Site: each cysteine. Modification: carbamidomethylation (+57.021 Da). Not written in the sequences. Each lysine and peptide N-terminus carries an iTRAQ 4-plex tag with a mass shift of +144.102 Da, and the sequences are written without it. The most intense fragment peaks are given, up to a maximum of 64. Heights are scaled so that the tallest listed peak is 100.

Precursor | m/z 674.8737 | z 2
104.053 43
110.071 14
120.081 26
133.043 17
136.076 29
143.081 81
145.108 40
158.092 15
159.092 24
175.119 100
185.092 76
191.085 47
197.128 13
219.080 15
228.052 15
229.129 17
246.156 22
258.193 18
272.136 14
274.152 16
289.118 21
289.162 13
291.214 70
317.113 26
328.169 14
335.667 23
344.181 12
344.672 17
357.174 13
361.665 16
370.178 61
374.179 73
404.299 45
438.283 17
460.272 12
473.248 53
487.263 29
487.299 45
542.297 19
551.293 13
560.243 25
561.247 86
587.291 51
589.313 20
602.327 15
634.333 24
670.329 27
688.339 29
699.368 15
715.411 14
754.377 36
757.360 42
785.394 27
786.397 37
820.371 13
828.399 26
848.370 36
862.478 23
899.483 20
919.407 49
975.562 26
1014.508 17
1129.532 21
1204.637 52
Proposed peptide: GGDIFLDQLAR
Probability correct: 0.99
Modified residues: only the fixed ones; Calculated monoisotopic mass: 1347.7268 Da; Intensity explained: 25%; Bonds covered: 7 of 10; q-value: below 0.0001; Protein match: E3 ubiquitin-protein ligase HECTD1 (Hectd1, Q69ZR2); Species: Mus musculus; Neutral mass: 1347.733 Da; Residues whose order the peaks leave open: G1-D3, Q8-L9
Marked peaks: 175.119 -> y1 | 246.156 -> y2 | 487.299 -> y4 | 602.327 -> y5 | 715.411 -> y6 | 862.478 -> y7 | 975.562 -> y8 | 374.179 -> b3 | 487.263 -> b4 | 634.333 -> b5 | 158.092 -> y1-NH3 | 229.129 -> y2-NH3 | 357.174 -> internal LDQ | 120.081 -> Imm-F | 145.108 -> intact tag

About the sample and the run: Species: Mus musculus. Sample conditions: material: sperm; itraq mix: Cmtm4 knockout and wild type. Proteins were digested with trypsin. Instrument = Q Exactive.